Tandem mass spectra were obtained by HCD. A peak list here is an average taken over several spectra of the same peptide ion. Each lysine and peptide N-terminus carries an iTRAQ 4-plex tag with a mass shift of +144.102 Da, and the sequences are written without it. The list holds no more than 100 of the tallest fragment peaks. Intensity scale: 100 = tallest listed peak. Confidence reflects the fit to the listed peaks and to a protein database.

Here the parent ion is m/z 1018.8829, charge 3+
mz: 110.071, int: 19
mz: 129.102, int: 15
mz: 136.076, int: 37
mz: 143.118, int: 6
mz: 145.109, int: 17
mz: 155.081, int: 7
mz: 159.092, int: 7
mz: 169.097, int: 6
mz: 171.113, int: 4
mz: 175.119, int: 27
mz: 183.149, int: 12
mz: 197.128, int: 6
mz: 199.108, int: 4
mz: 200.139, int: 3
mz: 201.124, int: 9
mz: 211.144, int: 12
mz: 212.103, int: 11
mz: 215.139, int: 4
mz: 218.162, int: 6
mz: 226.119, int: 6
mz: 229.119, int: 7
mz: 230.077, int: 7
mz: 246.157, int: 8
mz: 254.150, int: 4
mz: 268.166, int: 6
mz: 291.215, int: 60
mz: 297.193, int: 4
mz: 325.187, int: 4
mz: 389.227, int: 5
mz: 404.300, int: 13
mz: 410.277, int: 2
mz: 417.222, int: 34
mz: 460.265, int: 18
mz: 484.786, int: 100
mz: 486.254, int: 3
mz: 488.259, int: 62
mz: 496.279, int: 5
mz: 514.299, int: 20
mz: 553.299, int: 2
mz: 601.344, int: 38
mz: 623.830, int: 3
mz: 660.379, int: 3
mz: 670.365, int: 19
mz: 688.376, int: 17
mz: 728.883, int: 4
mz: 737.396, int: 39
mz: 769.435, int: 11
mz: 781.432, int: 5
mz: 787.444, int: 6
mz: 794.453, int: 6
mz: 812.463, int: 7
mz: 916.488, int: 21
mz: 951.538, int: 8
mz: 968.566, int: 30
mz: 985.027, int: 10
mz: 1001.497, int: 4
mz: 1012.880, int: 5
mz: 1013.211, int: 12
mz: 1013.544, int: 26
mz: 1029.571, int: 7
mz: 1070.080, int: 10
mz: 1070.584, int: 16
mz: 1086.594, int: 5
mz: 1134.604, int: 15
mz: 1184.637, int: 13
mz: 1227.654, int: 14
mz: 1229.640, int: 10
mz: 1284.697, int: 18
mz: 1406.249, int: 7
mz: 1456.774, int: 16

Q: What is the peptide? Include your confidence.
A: TGNALSVELGPGILDNIYDGIQRPLER
ID confidence: secure
Alternative assignments: none

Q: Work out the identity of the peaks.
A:
- imm Y, 136.076
- int(LG-CO), 143.118
- intact tag, 145.109
- int(GP), 155.081
- int(LG), 171.113
- y1, 175.119
- int(PL-CO), 183.149
- int(LS), 201.124
- int(PL), 211.144
- int(GPG), 212.103
- a1, 218.162
- int(VE), 229.119
- int(DN), 230.077
- b1, 246.157
- int(LGP), 268.166
- int(LGPG), 325.187
- a3, 389.227
- b3, 417.222
- a4, 460.265
- y8 2+, 484.786
- b4, 488.259
- int(PGILD), 496.279
- y4, 514.299
- b5, 601.344
- y10 2+, 623.830
- a6, 660.379
- b6-H2O, 670.365
- b6, 688.376
- y12-NH3 2+, 728.883
- y12 2+, 737.396
- b7-H2O, 769.435
- y6-NH3, 781.432
- b7, 787.444
- b8, 916.488
- y8-NH3, 951.538
- y8, 968.566
- y17 2+, 985.027
- precursor-H2O 3+, 1012.880
- precursor-NH3 3+, 1013.211
- y18 2+, 1013.544
- b9, 1029.571
- y19 2+, 1070.080
- y19 2+ iso1, 1070.584
- b10, 1086.594
- y20 2+, 1134.604
- y22 2+, 1227.654
- y10-NH3, 1229.640

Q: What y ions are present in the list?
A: y1, y4, y8, y10, y12, y17, y18, y19, y20 and y22.

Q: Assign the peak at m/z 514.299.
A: mz=514.299; ion=y4; description=the last 4 residues (PLER), charge 1+

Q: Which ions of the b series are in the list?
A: b1, b3, b4, b5, b6, b7, b8, b9 and b10.

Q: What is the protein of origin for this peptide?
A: V-type proton ATPase catalytic subunit A (vapA, Q76NM6), residues 75 to 101.